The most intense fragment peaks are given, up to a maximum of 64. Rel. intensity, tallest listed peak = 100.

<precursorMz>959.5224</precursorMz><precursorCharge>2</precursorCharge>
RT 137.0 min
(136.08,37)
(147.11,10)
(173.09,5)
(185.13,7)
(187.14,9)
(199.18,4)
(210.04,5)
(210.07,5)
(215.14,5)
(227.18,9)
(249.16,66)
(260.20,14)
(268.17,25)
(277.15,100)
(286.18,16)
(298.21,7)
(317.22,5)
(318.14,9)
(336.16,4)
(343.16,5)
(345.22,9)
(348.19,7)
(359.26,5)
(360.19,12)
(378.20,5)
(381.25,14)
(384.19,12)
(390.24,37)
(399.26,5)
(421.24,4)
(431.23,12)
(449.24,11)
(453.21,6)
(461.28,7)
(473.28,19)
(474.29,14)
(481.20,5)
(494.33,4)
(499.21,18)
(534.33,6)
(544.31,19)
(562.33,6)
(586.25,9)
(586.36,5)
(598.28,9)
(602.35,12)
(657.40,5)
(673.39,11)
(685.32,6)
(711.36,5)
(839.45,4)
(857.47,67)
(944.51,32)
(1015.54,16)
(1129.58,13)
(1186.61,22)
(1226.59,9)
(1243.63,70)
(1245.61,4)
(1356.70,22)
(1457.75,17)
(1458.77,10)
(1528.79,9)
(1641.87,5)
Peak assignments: 147.11: y1, 260.20: y2, 359.26: y3, 474.29: y4, 602.35: y5, 673.39: y6, 857.47: y8, 944.51: y9, 1015.54: y10, 1129.58: y11, 1186.61: y12, 1243.63: y13, 1356.70: y14, 1457.75: y15, 1528.79: y16, 1641.87: y17, 277.15: b2, 390.24: b3, 461.28: b4, 562.33: b5, 839.45: y8-18, 1226.59: y13-17, 544.31: b5-18, 657.40: b6-18, 249.16: a2, 534.33: a5, 173.09: AT internal, 185.13: LA internal, 187.14: TL-28 internal, 199.18: LL-28 internal, 215.14: TL internal, 227.18: LL internal, 268.17: LAT-18 internal, 286.18: LAT internal, 298.21: LLA internal, 343.16: QDV internal, 384.19: PSAQ internal, 399.26: LLAT internal, 499.21: PSAQD internal, 598.28: PSAQDV internal, 136.08: imm(Y)
Suggested sequence: YLLATLGGNASPSAQDVLK (almost certain)
PTMs: none; Elemental formula: C85H140N22O28; Mass error: +5.0 ppm; Observed mass: 1917.030 Da; Specificity: one end was not made by the enzyme; Residues whose order the peaks leave open: Y1-L2, P12-S13

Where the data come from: Species listed for the study: Caenorhabditis elegans and Homo sapiens. The enzyme used for digestion was trypsin. How were the spectra acquired? On Q Exactive HF, using HCD.